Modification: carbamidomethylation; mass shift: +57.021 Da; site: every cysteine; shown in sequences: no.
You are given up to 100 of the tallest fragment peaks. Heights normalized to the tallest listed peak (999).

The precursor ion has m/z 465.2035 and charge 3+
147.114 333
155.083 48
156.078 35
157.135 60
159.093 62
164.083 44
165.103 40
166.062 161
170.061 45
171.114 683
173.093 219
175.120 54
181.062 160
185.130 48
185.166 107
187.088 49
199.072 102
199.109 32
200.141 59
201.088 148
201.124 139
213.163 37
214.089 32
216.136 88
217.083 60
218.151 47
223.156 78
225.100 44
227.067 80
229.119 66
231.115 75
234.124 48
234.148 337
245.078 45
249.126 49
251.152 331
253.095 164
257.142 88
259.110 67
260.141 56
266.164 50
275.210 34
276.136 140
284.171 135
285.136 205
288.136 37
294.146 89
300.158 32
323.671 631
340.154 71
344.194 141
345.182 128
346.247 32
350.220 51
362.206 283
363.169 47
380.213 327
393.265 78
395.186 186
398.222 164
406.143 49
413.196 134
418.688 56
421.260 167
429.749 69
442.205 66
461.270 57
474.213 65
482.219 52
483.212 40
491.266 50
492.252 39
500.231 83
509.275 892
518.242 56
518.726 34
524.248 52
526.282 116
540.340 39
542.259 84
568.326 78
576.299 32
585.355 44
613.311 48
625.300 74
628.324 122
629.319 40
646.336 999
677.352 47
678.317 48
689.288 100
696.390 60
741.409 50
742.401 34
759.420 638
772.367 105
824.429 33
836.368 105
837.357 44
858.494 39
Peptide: EDLAEFM[+15.9949]EEHK
Conf.: 90%
PTMs: oxidation on M7
Elemental formula: C59H88N14O23S
Monoisotopic mass: 1392.5867 Da
Mass error: +1.4 ppm
Share of listed intensity explained: 12%
Labelled peaks:
  147.114 y(1)
  217.083 a(2)
  227.067 b(2)-H2O
  245.078 b(2)
  266.164 y(2)-H2O
  284.171 y(2)
  340.154 b(3)-H2O
  418.688 y(6) 2+
  483.212 y(7) 2+
  518.726 y(8) 2+
  524.248 y(4)-H2O
  542.259 y(4)
  625.300 y(5)-CH4SO
  689.288 y(5)
  772.367 y(6)-CH4SO
  836.368 y(6)

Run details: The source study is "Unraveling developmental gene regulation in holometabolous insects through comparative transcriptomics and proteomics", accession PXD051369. Species: Bombyx mori. Sample details: material: whole animal; time: egg, freshly laid (white); stage: egg. The protease here was trypsin. Instrument: Orbitrap Exploris 480; fragmentation: HCD.